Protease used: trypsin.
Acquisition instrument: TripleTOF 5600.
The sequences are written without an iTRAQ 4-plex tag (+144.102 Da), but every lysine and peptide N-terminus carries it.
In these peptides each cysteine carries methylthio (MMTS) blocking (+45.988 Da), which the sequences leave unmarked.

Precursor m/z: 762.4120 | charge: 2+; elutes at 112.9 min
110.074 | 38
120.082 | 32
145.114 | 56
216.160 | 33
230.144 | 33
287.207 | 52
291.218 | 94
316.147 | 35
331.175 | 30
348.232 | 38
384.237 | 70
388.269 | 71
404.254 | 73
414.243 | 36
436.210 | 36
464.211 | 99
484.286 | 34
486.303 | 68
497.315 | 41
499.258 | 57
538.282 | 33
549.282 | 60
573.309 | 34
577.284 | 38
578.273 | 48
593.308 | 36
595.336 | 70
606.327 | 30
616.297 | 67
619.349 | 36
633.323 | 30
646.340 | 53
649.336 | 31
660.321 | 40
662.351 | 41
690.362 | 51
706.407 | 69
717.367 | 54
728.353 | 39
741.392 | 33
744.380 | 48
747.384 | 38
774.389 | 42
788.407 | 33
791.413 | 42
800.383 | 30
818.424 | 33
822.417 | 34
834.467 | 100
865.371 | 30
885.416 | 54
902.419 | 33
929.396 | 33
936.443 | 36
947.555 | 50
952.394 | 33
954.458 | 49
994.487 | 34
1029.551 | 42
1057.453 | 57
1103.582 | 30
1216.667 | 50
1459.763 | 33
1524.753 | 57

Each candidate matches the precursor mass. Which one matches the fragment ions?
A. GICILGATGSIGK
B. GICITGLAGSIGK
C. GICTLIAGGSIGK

A. Matched b and y ions stand at 6 for A, 4 for B and 4 for C.

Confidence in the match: good
Labelled peaks: 291.218 y1, 348.232 y2, 436.210 a3, 464.211 b3, 577.284 b4, 690.362 b5, 706.407 y6, 747.384 b6, 818.424 b7, 834.467 y8, 947.555 y9